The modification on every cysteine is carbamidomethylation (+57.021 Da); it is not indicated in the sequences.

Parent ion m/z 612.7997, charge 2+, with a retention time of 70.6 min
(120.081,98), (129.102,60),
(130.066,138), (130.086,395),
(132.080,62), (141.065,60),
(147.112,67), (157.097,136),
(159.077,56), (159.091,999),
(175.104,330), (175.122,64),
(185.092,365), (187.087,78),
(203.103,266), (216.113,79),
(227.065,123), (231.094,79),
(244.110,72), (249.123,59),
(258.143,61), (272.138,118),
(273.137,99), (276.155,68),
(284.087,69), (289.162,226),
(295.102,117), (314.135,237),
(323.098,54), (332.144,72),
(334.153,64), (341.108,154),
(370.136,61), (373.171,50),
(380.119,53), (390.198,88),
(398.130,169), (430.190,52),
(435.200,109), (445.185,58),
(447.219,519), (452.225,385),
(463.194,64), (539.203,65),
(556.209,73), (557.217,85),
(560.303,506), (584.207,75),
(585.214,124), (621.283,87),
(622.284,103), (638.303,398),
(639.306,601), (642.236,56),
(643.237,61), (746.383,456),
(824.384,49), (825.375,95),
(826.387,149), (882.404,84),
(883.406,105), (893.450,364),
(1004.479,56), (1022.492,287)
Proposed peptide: TTEFWLGNEK
Posterior probability: 99%
Modified residues: none; Molecular formula: C56H81N13O18; Calculated mass: 1223.5823 Da; Share of listed intensity explained: 50%; Bonds covered: 8 of 9; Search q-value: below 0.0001; Peptide ends: one end was not made by the enzyme
Matched peaks:
imm. F: 120.081
y1-H2O+: 129.102
y1-NH3+: 130.086
y1+: 147.112
imm. W: 159.091
b2-H2O+: 185.092
b2+: 203.103
y2-H2O+: 258.143
y2+: 276.155
b3-H2O+: 314.135
b3+: 332.144
internal FW: 334.153
y3-NH3+: 373.171
y3+: 390.198
y4-NH3+: 430.190
internal EFW-H2O: 445.185
y4+: 447.219
internal EFW: 463.194
y5+: 560.303
y6+: 746.383
y7+: 893.450
y8-H2O+: 1004.479
y8+: 1022.492

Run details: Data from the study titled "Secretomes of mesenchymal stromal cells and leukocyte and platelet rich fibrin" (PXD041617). Source organism: Homo sapiens. Recorded for this sample: material: L-PRF conditioned medium; extract: conditioned medium, 3 kDa ultrafiltration. Peptides were generated by digestion with trypsin. Acquired on LTQ Orbitrap Elite with HCD.